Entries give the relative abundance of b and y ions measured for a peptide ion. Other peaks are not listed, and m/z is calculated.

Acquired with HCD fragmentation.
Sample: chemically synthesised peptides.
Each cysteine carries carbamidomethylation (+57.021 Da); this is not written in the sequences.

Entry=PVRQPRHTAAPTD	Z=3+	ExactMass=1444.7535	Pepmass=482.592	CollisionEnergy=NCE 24
MZ	Abundance	Annotation
134.045	7	y1
235.092	2	y2
332.145	13	y3
403.182	2	y4
522.297	10	b9^2+
557.815	100	b10^2+
656.865	19	b12^2+
//

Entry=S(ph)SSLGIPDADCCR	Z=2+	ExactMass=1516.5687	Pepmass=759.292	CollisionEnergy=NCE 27
MZ	Abundance	Annotation
255.038	2	b2
342.070	4	b3
447.166	4	y7^2+
455.154	1	b4
495.180	3	y3
512.175	6	b5
610.207	1	y4
625.259	2	b6
681.244	6	y5
796.271	1	y6
893.324	100	y7
1006.408	4	y8
1063.430	17	y9
1176.514	3	y10
//

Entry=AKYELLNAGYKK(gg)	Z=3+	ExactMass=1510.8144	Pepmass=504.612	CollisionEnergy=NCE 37
MZ	Abundance	Annotation
200.139	64	b2
261.156	48	y1
276.661	10	y3^2+
303.168	3	b5^2+
359.710	3	b6^2+
363.203	32	b3
389.251	89	y2
492.245	39	b4
552.314	100	y3
562.293	55	b10^2+
605.329	96	b5
609.336	74	y4
680.373	83	y5
718.413	33	b6
794.416	42	y6
832.456	18	b7
907.500	13	y7
//

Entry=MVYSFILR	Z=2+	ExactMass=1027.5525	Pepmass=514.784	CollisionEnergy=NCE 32
MZ	Abundance	Annotation
175.119	10	y1
231.116	23	b2
288.203	3	y2
394.180	1	b3
401.287	4	y3
548.355	11	y4
635.388	30	y5
798.451	100	y6
897.519	15	y7
//

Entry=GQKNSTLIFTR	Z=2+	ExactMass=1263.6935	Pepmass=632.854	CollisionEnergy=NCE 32
MZ	Abundance	Annotation
175.119	11	y1
186.087	26	b2
276.167	9	y2
314.182	5	b3
423.235	27	y3
428.225	12	b4
515.257	3	b5
536.319	18	y4
540.314	52	y9^2+
604.343	2	y10^2+
649.403	16	y5
729.389	2	b7
750.451	22	y6
837.483	52	y7
842.473	2	b8
951.526	100	y8
1079.621	33	y9
1090.589	2	b10
//

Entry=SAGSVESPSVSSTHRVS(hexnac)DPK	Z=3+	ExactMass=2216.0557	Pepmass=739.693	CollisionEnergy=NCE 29
MZ	Abundance	Annotation
147.113	3	y1
159.076	20	b2
216.098	11	b3
244.166	100	y2
303.130	15	b4
402.198	3	b5
531.241	2	b6
800.402	19	y13^2+
843.918	21	y14^2+
908.440	37	y15^2+
957.974	16	y16^2+
987.456	12	b18^2+
1001.490	6	y17^2+
1030.000	26	y18^2+
//

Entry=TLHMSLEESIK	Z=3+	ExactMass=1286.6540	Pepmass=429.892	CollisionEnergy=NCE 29
MZ	Abundance	Annotation
147.113	67	y1
215.139	6	b2
260.197	23	y2
285.639	9	b5^2+
347.229	53	y3
352.198	53	b3
359.703	3	y6^2+
476.271	79	y4
483.238	23	b4
537.268	27	y9^2+
570.270	72	b5
571.282	17	b10^2+
593.810	10	y10^2+
605.314	100	y5
683.354	18	b6
718.398	14	y6
805.430	15	y7
812.397	9	b7
936.471	15	y8
//

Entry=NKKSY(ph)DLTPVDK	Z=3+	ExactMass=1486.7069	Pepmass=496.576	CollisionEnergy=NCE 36
MZ	Abundance	Annotation
147.113	37	y1
229.634	26	y4^2+
243.145	2	b2
262.140	80	y2
280.158	6	y5^2+
351.155	5	b5^2+
361.208	18	y3
408.668	26	b6^2+
458.261	100	y4
465.210	5	b7^2+
515.734	3	b8^2+
559.309	21	y5
623.292	5	y10^2+
672.393	5	y6
701.302	4	b5
787.420	5	y7
816.329	17	b6
929.413	6	b7
1030.460	6	b8
1117.481	2	y9
//

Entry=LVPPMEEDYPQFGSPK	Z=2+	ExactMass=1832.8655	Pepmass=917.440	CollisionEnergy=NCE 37
MZ	Abundance	Annotation
147.113	24	y1
213.160	7	b2
244.166	100	y2
331.198	18	y3
388.219	16	y4
535.287	23	y5
663.346	3	y6
760.399	58	y7
762.837	5	y13^2+
811.364	17	y14^2+
923.462	23	y8
1038.489	11	y9
1167.532	10	y10
1296.574	12	y11
1427.615	8	y12
1503.682	2	b13
1524.667	6	y13
//

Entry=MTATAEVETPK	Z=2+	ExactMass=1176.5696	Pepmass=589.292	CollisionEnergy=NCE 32
MZ	Abundance	Annotation
147.113	10	y1
233.095	39	b2
244.166	41	y2
304.133	5	b3
345.213	26	y3
405.180	4	b4
437.729	1	y8^2+
474.256	12	y4
573.324	25	y5
702.367	40	y6
773.404	87	y7
874.452	70	y8
945.489	100	y9
1046.536	39	y10
//

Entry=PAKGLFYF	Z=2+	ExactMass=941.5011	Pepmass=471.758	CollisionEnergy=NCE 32
MZ	Abundance	Annotation
166.086	100	y1
169.097	12	b2
297.192	30	b3
307.687	9	b6^2+
329.150	41	y2
354.214	9	b4
389.218	5	b7^2+
467.298	17	b5
614.366	47	b6
774.419	8	y6
777.429	25	b7
845.456	13	y7
//

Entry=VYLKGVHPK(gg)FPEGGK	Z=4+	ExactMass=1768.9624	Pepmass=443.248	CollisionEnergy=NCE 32
MZ	Abundance	Annotation
147.113	21	y1
204.134	16	y2
244.129	21	y5^2+
261.156	71	y3
263.139	33	b2
376.223	3	b3
390.198	24	y4
399.237	4	b7^2+
428.580	1	b10^3+
460.931	1	b11^3+
465.589	2	y12^3+
487.251	100	y5
503.284	3	y13^3+
503.945	1	b12^3+
504.318	1	b4
555.788	9	y9^2+
557.639	6	y14^3+
561.340	5	b5
568.832	7	b9^2+
605.322	6	y10^2+
633.833	21	y11^2+
634.320	32	y6
642.367	9	b10^2+
660.408	5	b6
697.881	32	y12^2+
754.423	5	y13^2+
755.414	2	b12^2+
797.467	21	b7
876.457	2	y7
973.510	19	y8
//

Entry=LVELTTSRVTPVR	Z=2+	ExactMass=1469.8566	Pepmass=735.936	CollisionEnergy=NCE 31
MZ	Abundance	Annotation
175.119	100	y1
213.160	42	b2
274.187	3	y2
342.202	35	b3
371.240	20	y3
407.748	3	y7^2+
455.286	7	b4
458.272	4	y8^2+
472.288	10	y4
508.796	6	y9^2+
550.819	2	b10^2+
556.334	6	b5
565.338	88	y10^2+
571.356	13	y5
629.859	12	y11^2+
679.394	4	y12^2+
900.515	6	b8
1100.631	23	b10
1129.669	4	y10
1296.752	49	b12
//

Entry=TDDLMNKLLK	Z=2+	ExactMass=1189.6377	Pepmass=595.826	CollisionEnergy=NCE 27
MZ	Abundance	Annotation
147.113	100	y1
217.082	37	b2
260.197	44	y2
332.109	77	b3
373.281	24	y3
430.275	10	y7^2+
445.193	18	b4
487.789	78	y8^2+
545.302	33	y9^2+
576.233	7	b5
615.419	35	y5
746.459	71	y6
859.543	27	y7
931.455	42	b8
974.570	61	y8
1044.539	42	b9
1089.597	10	y9
//